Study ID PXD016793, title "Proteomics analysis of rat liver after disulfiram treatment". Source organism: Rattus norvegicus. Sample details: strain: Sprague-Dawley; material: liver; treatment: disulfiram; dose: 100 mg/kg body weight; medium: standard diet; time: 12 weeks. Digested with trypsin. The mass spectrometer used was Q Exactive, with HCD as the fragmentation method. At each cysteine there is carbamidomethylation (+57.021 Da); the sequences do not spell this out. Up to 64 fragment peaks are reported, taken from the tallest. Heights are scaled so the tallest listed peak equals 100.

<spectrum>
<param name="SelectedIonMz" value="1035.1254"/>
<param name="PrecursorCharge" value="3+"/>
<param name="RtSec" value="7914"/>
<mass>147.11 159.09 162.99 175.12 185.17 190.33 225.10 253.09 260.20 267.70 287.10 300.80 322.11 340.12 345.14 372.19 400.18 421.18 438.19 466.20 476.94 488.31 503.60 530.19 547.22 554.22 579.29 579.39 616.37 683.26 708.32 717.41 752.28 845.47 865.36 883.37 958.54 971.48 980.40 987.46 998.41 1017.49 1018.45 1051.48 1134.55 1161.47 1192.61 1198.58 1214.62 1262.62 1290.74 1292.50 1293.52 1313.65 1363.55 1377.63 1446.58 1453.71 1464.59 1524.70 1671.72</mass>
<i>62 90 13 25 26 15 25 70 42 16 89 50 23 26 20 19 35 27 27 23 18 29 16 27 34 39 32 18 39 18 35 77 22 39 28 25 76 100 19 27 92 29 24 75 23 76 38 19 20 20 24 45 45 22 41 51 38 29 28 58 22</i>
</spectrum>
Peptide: DHSVDESLDYMATWNM[Oxidation]SM[Oxidation]LQTQDIIK
Conf.: secure, 99%
Close rivals: n/a
PTMs: oxidation on M16 and oxidation on M18 | Formula: C131H203N33O48S3 | Precursor error: -2.5 ppm | Backbone bonds with an ion: 19 of 25 | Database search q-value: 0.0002 | From protein: Delta(3,5)-Delta(2,4)-dienoyl-CoA isomerase, mitochondrial (Ech1, Q62651)
Identified fragments:
y1 147.11
y2 260.20
y4 488.31
y5 616.37
y6 717.41
y7 845.47
y8 958.54
y10 1192.61
y12 1453.71
b2 253.09
b3 340.12
b5 554.22
b6 683.26
b8 883.37
b9 998.41
b10 1161.47
b11 1292.50
b12 1363.55
b13 1464.59
b3-H2O 322.11
b4-H2O 421.18
b7-H2O 752.28
b8-H2O 865.36
b9-H2O 980.40
b13-H2O 1446.58
a2 225.10
imm(W) 159.09